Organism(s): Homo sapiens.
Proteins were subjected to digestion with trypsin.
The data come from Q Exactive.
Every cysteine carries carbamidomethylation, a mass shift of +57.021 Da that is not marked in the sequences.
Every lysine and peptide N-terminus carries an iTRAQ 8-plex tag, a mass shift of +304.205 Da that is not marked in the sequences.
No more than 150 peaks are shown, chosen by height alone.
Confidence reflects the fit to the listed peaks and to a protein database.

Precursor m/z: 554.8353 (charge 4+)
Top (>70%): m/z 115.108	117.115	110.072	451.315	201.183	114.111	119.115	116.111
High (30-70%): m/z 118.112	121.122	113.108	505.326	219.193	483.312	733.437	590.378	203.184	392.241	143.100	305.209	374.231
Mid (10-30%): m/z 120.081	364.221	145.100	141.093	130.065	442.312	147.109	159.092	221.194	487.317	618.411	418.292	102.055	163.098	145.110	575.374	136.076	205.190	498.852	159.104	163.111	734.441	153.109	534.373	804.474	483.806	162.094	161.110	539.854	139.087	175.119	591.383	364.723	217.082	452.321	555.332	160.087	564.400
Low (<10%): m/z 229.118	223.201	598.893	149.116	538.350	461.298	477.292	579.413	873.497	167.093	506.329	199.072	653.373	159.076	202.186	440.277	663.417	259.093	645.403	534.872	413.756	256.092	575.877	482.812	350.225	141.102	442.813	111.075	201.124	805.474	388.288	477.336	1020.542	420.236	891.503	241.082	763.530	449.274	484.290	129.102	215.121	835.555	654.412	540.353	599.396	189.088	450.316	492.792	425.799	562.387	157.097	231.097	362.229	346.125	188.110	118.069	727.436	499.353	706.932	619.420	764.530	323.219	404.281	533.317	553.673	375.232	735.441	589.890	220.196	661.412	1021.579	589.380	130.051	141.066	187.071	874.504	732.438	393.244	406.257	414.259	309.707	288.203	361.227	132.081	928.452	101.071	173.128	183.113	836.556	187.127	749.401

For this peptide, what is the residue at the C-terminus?
Lysine, written K.

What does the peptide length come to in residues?
It contains 12 residues.

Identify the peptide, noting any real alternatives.
1. SLLDASEEAIKK (prob. 0.99)

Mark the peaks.
E immonium (102.055); reporter ion (113.108); reporter ion (114.111); reporter ion (115.108); reporter ion (116.111); reporter ion (117.115); reporter ion (118.112); reporter ion (119.115); reporter ion (121.122); intact tag (305.209); int SEE (346.125); b1 (392.241); b1 M+1 (393.244); y2^2 (442.312); y2^2 M+1 (442.813); y1 (451.315); y1 M+1 (452.321); a2 (477.336); b2-H2O (487.317); y3^2 (498.852); y3^2 M+1 (499.353); b2 (505.326); b2 M+1 (506.329); y4^2 (534.373); y4^2 M+1 (534.872); y5-H2O^2 (589.890); y5-NH3^2 (590.378); y5^2 (598.893); y5^2 M+1 (599.396); b3 (618.411); b3 M+1 (619.420); y6-H2O^2 (654.412); y6^2 (663.417); y7^2 (706.932); b4 (733.437); b4 M+1 (734.441); b4 M+2 (735.441); b5 (804.474); b5 M+1 (805.474); b6-H2O (873.497); b6-H2O M+1 (874.504); b6 (891.503); b7 (1020.542)

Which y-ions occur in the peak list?
y1, y2, y3, y4, y5, y6 and y7.